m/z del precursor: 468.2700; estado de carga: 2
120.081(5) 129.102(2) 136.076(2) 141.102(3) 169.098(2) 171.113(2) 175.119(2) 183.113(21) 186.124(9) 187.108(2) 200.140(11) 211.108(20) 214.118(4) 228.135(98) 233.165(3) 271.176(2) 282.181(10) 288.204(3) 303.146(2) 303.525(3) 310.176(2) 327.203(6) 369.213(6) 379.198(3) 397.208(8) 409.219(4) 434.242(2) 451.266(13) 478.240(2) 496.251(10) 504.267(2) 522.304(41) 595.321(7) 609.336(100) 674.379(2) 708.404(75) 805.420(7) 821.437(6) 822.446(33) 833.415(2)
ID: LNVSAYRL [firm, 99%]
Modified residues: none; Formula: C42H70N12O12; Monoisotopic mass: 934.5236 Da; Matched intensity: 83%; Protein: Large ribosomal subunit protein uL1 (rplA, A0ABT6T9A1); Precursor neutral mass: 934.525 Da
Labelled peaks: 609.336 = y(5), 228.135 = b(2), 708.404 = y(6), 522.304 = y(4), 822.446 = y(7), 211.108 = b(2)-NH3, 451.266 = y(3), 200.140 = a(2), 186.124 = int(NV-CO), 397.208 = b(4)-NH3, 805.420 = y(7)-NH3, 327.203 = b(3), 214.118 = int(NV), 288.204 = y(2), 478.240 = int(SAYR), 136.076 = immonium Y, 310.176 = b(3)-NH3, 187.108 = int(VS), 434.242 = y(3)-NH3, 169.098 = int(VS-H2O), 271.176 = y(2)-NH3

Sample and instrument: Sample: Cohnella sp. Digestion was done with trypsin. The mass spectrometer used was Q Exactive HF, with HCD as the fragmentation method.